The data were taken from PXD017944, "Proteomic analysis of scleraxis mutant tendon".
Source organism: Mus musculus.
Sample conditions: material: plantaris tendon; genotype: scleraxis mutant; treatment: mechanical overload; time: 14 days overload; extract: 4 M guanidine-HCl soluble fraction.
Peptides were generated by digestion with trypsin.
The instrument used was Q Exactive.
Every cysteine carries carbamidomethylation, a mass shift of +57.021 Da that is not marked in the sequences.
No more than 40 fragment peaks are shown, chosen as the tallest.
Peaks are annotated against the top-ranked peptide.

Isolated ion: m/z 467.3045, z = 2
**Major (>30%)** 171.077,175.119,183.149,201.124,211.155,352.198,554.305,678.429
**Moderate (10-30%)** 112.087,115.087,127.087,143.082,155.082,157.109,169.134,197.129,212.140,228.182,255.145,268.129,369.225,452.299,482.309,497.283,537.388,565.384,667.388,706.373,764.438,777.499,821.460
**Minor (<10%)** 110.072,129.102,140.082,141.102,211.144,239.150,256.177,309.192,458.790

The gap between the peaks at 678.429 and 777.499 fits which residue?
The gap is 99.070, which matches valine (V), residue mass 99.068.

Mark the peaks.
678.429 -> y6 | 175.119 -> y1 | 352.198 -> y3-NH3 | 255.145 -> y2-NH3 | 537.388 -> a5 | 112.087 -> immonium R-NH3 | 565.384 -> b5 | 157.109 -> y1-H2O | 228.182 -> a2 | 452.299 -> b4 | 369.225 -> y3 | 777.499 -> y7 | 482.309 -> y4 | 256.177 -> b2 | 458.790 -> precursor-NH3(2+) | 239.150 -> b2-NH3

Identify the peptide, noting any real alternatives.
#1 RVPVIPPR (very high)

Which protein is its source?
Prolargin (Prelp, Q9JK53), residues 92 to 99.